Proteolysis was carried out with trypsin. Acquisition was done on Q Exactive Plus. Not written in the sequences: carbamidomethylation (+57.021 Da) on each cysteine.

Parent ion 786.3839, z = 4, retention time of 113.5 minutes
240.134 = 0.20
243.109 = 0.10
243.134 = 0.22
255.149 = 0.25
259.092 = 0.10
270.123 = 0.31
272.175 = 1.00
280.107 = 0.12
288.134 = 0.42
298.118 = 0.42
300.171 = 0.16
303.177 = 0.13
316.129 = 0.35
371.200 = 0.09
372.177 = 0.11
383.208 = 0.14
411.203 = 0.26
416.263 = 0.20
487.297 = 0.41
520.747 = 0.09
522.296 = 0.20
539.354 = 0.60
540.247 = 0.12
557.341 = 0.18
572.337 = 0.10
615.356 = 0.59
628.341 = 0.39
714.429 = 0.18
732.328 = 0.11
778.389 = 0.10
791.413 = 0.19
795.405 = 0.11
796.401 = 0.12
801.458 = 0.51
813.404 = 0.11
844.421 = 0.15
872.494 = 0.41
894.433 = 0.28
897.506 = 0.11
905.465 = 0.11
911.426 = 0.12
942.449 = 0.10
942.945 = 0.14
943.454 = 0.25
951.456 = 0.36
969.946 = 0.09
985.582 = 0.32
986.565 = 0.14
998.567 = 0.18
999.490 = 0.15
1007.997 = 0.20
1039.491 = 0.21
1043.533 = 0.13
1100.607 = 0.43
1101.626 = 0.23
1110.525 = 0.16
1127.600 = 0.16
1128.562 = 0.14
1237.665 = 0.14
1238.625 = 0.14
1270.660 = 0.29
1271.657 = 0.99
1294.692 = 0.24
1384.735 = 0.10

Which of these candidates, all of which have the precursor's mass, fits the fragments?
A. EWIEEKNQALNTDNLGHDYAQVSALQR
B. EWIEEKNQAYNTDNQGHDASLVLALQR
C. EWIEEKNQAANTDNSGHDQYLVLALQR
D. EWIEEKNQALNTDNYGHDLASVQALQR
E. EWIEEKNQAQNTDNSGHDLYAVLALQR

Best fit: D
b and y ions with a match: 10 for A, 6 for B, 6 for C, 16 for D and 6 for E.

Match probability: 99%
Peak assignments: 272.175 (int(WI-CO)), 615.356 (y5), 801.458 (y7), 1100.607 (y10), 298.118 (b2-H2O), 288.134 (a2), 487.297 (y4), 872.494 (y8), 951.456 (y17^2), 316.129 (b2), 985.582 (y9), 894.433 (y16^2), 411.203 (b3-H2O), 943.454 (y17-NH3^2 iso1), 1294.692 (y12), 243.134 (int(IE)), 1039.491 (b8-H2O), 416.263 (y3), 1007.997 (y18^2), 714.429 (y6), 1110.525 (b9-H2O), 300.171 (int(WI)), 999.490 (y18-NH3^2), 942.945 (y17-NH3^2), 1237.665 (y11), 303.177 (y2), 1043.533 (y19^2), 911.426 (b7-H2O), 540.247 (b4-H2O), 372.177 (int(IEE)), 259.092 (int(EE)), 243.109 (int(NQ)), 942.449 (y17-H2O^2), 520.747 (b8-NH3^2)